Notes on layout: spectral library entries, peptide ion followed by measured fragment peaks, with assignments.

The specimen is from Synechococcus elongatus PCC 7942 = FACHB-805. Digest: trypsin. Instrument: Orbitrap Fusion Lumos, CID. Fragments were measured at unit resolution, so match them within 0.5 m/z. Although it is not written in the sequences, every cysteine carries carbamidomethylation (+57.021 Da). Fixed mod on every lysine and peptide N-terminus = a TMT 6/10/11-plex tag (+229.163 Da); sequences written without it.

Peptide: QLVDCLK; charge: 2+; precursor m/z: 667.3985
229.16 2
230.17 22
231.25 2
301.23 4
329.28 11
330.33 16 a1
331.31 2
357.27 3
358.25 24 b1
359.28 7
375.29 1
376.29 23 y1
377.29 6 y1 M+1
443.40 5 a2
471.40 25 b2 or y2-H2O
472.34 5
489.48 5 y2
490.44 2 y2 M+1
505.32 5
515.39 5
516.39 2
542.47 4 a3
570.43 29 b3
571.36 5 b3 M+1
572.30 1
587.71 2
588.76 3
589.66 4
604.44 5
605.43 2
613.47 3
621.96 1
622.71 1
629.49 5
630.46 3
632.24 2
636.59 7
645.34 5
646.15 3
648.45 6
649.43 100 y3
650.42 25 y3 M+1
651.42 7
653.56 2
657.68 7
658.70 42 precursor-H2O^2
659.45 9
660.16 5
684.46 6
685.45 84 b4
686.44 27 b4 M+1
687.47 6
705.55 5
706.58 2
730.55 5
731.39 2
748.55 2
764.45 31 y4
765.47 10 y4 M+1
766.46 3
802.50 2
811.40 2
817.57 2
818.66 2
819.51 8
820.55 4
821.67 2
829.56 4
830.52 2
845.53 5
846.54 4
858.50 1
863.51 29 y5
864.51 11 y5 M+1
865.64 4
930.71 3
958.46 18 b6
959.52 8 b6 M+1
976.59 30 y6
977.69 13 y6 M+1
978.70 2
1005.67 14
1006.66 8
1007.66 3
1087.70 3
1088.68 2
1104.60 10
1105.74 4
1158.77 2
1159.58 4
1160.57 3
1161.64 2
1162.67 1
1175.72 3
1176.65 27
1177.79 30
1178.79 34
1179.78 20
1180.78 7
1181.59 3
Chance of being right: 99%

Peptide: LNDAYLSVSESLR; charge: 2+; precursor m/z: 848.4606
315.22 8 a1
343.25 19 b1
344.35 3
375.32 5 y3
428.34 2
456.39 24
457.35 8 b2
516.33 5
541.49 2
569.45 31
570.44 9
571.40 2
572.38 42 b3
573.38 9
574.39 3
591.39 3 y5
640.65 3
643.29 8
668.53 29 y12-H2O^2
669.57 11
686.57 4
726.47 33
727.45 14
728.50 4
777.56 6 y7
778.56 3
782.75 7
783.56 87
784.55 32
785.52 8
803.54 3
804.39 3
805.34 2
806.47 8 b5
807.56 4 b5 M+1
812.74 2
817.55 3
819.67 3
820.55 2
821.78 4
825.60 3
826.60 6
827.52 4
828.64 4
829.81 4
830.58 11
831.51 4
832.67 4
833.62 6
836.51 4
838.92 11
839.79 44 precursor-H2O^2
840.61 12
855.49 3
890.57 4 y8
891.61 2
895.51 4
912.51 100
913.52 46
914.53 12
919.56 8 b6
920.63 3 b6 M+1
969.62 21
970.64 11
971.69 3
988.57 3 b7-H2O
1006.66 3 b7
1009.54 3
1010.49 4
1011.55 3
1027.53 40
1028.55 22
1029.47 5
1041.12 2
1053.62 5 y9
1054.63 3 y9 M+1
1087.67 5 b8-H2O
1105.73 3 b8
1106.60 3
1124.61 38 y10
1125.61 22 y10 M+1
1126.61 21
1127.61 10
1128.60 3
1239.70 17 y11
1240.71 9 y11 M+1
1241.63 5
1321.76 4 b10
1322.80 3 b10 M+1
1352.78 15
1353.73 18 y12
1354.72 9 y12 M+1
1466.84 4
1521.92 4 b12
1537.85 5
1538.86 8
1539.87 7
1540.89 8
1541.87 6
1542.89 2
Chance of being right: 99%

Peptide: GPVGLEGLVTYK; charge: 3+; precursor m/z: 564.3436
230.22 4
315.38 6
326.42 3
356.95 9
361.42 6
370.49 3
375.35 4
376.32 57 y1
377.29 8 y1 M+1
413.58 4
415.21 4
418.63 4
419.42 9
420.34 9 b7^2
433.34 11
434.34 5
446.48 5
447.48 3
471.46 3
473.06 4
475.60 37
476.69 48 b8^2
477.40 9
480.41 12
483.56 2
489.47 4
492.31 3
505.13 8
507.08 6
510.56 5
512.76 4
516.59 2
519.12 43
519.80 7
521.62 4
526.39 100 b9^2
528.51 9
529.51 3
530.57 4
533.44 4
534.23 3
535.55 4
538.48 3
539.41 40 y2
540.42 10
541.53 3
542.55 3
545.56 13
546.41 9
547.39 4
549.14 11
550.23 13
552.29 19
554.59 57
555.50 10
557.74 30
558.70 4
568.00 3
572.44 3
577.06 51
606.24 4
619.33 4
620.20 7
622.53 4
628.87 5
634.42 13
635.45 6
639.41 4
640.41 47 y3
641.43 12 y3 M+1
649.53 95 b11-H2O^2
653.67 4
656.67 4
657.63 5
658.64 10 b11^2
673.45 4
674.45 3
712.49 5
721.56 10 y4-H2O
722.62 2 y4-H2O M+1
739.61 12 y4
740.58 2 y4 M+1
769.60 2
782.57 3 b6
783.56 2
836.47 7
837.58 5
838.56 2
839.64 17 b7
840.68 4 b7 M+1
846.50 16
847.58 8
949.67 8
950.68 4
951.70 3
952.70 12 b8
953.60 4 b8 M+1
959.66 4
960.61 2
970.70 3
Chance of being right: 99%

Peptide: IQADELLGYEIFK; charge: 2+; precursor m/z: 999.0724
343.26 17 b1
376.30 23 y1
471.42 28 b2
523.46 30 y2
636.47 39 y3
637.50 12 y3 M+1
657.45 91 b4
658.53 27 b4 M+1
765.63 23 y4
766.71 10 y4 M+1
786.36 52 b5
787.50 24 b5 M+1
869.75 11
870.73 9
871.65 18
882.85 10
883.65 10
886.51 11
887.74 15
894.92 11
897.68 10
899.49 67 b6
900.61 36 b6 M+1
901.51 14
913.72 12
920.82 16
921.60 18
925.42 20
928.17 11
928.82 23
929.66 11
934.84 12
936.73 10
938.87 10
949.35 10
954.94 22
955.77 11
958.31 12
961.29 11
963.77 14
966.01 24
966.88 13
967.80 13
968.68 12
970.86 17
971.79 19
972.79 14
974.33 13
975.83 14
976.88 18
977.93 23
978.85 22
980.53 30
981.76 51
982.78 34
983.67 19
984.46 35
985.64 100 y6
986.67 57 y6 M+1
987.56 51
988.70 23
990.11 17 precursor-H2O^2
990.87 25
1012.75 42 b7
1013.76 21 b7 M+1
1038.20 10
1038.86 12
1046.92 10
1053.90 11
1069.73 25 b8
1070.79 17 b8 M+1
1098.77 35 y7
1099.74 22 y7 M+1
1117.95 10
1152.75 12
1211.73 41 y8
1212.94 32
1213.96 13
1232.56 30
1289.40 10
1322.90 10
1340.85 60 y9
1341.83 44 y9 M+1
1361.95 22
1362.85 23
1363.76 13
1456.06 16
1456.90 19 b11-H2O
1474.92 20 b11
1475.88 10 b11 M+1
1527.01 17 y11
1621.97 9 b12
1622.98 12
1637.96 15 y12-NH3
1654.94 13 y12
1656.14 13 y12 M+1
1840.11 23
1841.12 26
1842.09 16
1843.14 18
Chance of being right: 99%

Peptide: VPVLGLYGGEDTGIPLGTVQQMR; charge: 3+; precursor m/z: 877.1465
329.25 5 b1
434.24 2 y3
473.28 2
499.32 3
506.49 3
515.25 16 y9^2
515.99 10
525.34 5 b3
543.37 1
562.27 7 y4
563.30 2 y4 M+1
571.97 2
630.44 1
638.57 3 b4
661.39 4 y5
662.40 2 y5 M+1
665.45 2
707.08 5
711.63 3
716.10 16 b12^2
716.93 3
722.79 3
735.58 62 b13-H2O^2
736.48 8
744.61 19 b13^2
745.61 2
762.43 3 y6
763.50 2 y6 M+1
764.59 1
766.74 1
769.05 1
777.88 3
778.54 2
787.24 6
788.29 1
792.18 7
793.36 4
794.53 2
801.16 62 b14^2
802.12 11
804.31 2
808.54 8 b6
809.65 3 b6 M+1
819.42 15 y7
820.42 6 y7 M+1
821.42 2
832.43 2
833.53 2
834.45 4
839.12 2
843.46 5
844.49 2
846.25 2
848.23 4
850.78 4
855.07 3
856.07 3
856.91 3
858.41 3
859.54 5
860.44 9
861.46 7
865.12 2
866.42 2
906.19 3 b16^2
907.18 3
912.08 2
934.84 2
946.59 2
963.48 2
971.68 9 b7
972.68 2 b7 M+1
986.92 2
1011.50 6 y9-H2O
1012.46 4 y9-H2O M+1
1013.44 2
1015.87 2
1025.87 7
1026.71 2
1028.62 3 b8
1029.54 100 y9
1030.53 46 y9 M+1
1031.52 13
1098.72 1
1142.63 2
1162.72 3 b21^2
1163.80 3
1199.74 2 y11
1200.78 2 y11 M+1
1214.40 3
1215.65 2
1228.38 10 b22^2
1229.32 3
1244.76 2
1272.68 2
1487.81 6 b13
1488.84 5 b13 M+1
1600.84 9 b14
1601.78 11 y15
1602.79 3 y15 M+1
Chance of being right: 99%

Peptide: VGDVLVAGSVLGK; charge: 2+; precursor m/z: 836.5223
301.31 4 a1
329.20 7 b1
376.29 16 y1
377.29 3 y1 M+1
386.19 6 b2
404.30 2
429.31 3
432.29 2
433.39 25 y2
434.24 5 y2 M+1
489.47 4
500.41 4
501.33 100 b3
502.28 21 b3 M+1
503.34 3
506.44 6
546.37 28 y3
547.43 7 y3 M+1
560.51 5
572.46 3 a4
600.35 36 b4
601.44 11 b4 M+1
645.53 13 y4
646.55 3 y4 M+1
685.51 3 a5
712.45 4
713.51 54 b5
714.51 20
715.59 3
721.80 2
732.47 13 y5
733.61 4 y5 M+1
757.92 3
759.20 4
766.48 8
771.54 4 y6-H2O
784.60 4
788.78 4
789.54 40 y6
790.56 16 y6 M+1
791.66 2
806.05 2
806.90 3
808.60 3
809.59 7
811.69 5
812.53 47 b6
813.53 21 b6 M+1
814.61 6
818.34 5
819.22 3
827.38 16 precursor-H2O^2
828.23 14
855.58 2 a7
860.56 61 y7
861.56 24 y7 M+1
862.56 6
883.56 29 b7
884.60 17 b7 M+1
885.52 2
940.66 9 b8
941.65 6
942.69 2
958.70 3
959.70 34 y8
960.63 13 y8 M+1
961.64 3
1009.66 5 b9-H2O
1027.63 11 b9
1028.61 5 b9 M+1
1072.69 28 y9
1073.71 17 y9 M+1
1074.63 2
1108.71 17 b10-H2O
1109.75 8 b10-H2O M+1
1126.75 6 b10
1128.62 2
1170.81 3
1171.76 71 y10
1172.74 40 y10 M+1
1173.79 11
1239.86 14 b11
1240.76 8 b11 M+1
1241.83 3
1286.75 3 y11
1287.99 3
1296.82 6 b12
1297.82 3 b12 M+1
1314.84 2
1343.92 19 y12
1344.91 13 y12 M+1
1345.92 4
1442.95 6
1443.83 3
1513.89 10
1514.90 24
1515.96 13
1516.99 11
1517.98 7
1519.00 3
Chance of being right: 99%